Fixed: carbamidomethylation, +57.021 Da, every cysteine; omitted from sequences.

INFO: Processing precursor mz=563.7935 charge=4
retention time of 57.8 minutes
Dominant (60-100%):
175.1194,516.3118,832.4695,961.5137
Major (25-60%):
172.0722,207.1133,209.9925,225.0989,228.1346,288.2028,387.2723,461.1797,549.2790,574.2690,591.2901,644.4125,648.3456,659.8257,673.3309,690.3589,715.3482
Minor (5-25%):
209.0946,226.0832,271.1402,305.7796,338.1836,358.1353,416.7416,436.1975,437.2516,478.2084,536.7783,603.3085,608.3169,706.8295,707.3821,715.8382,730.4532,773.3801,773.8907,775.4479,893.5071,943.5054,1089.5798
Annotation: 172.07 b2, 175.12 y1, 225.10 SH internal, 228.13 VQ internal, 271.14 b3, 288.20 y2, 338.18 SHL internal, 358.14 QND internal, 387.27 y3, 416.74 y7(2+), 437.25 VSHL internal, 478.21 b5-NH3, 516.31 y4, 536.78 y9-NH3(2+), 591.29 b6-NH3, 608.32 b6, 644.41 y5, 659.83 y11(2+), 690.36 b7-NH3, 707.38 b7, 715.35 y12-NH3(2+), 773.38 y13(2+), 775.45 y6, 832.47 y7, 943.51 y8-H2O, 961.51 y8, 1089.58 y9
Ranked matches:
1. NGVSHLVVQNDQEGMKEVLR (confident, 99%)
Chemical formula: C94H158N30O32S; Calculated mass: 2251.1379 Da; Error: +3.1 ppm; Cleavages seen: 14 of 19; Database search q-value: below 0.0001

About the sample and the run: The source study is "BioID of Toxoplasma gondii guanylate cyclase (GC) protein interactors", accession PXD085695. The sample material stems from Toxoplasma gondii RH. Proteins were subjected to digestion with trypsin. Acquisition was done on Q Exactive.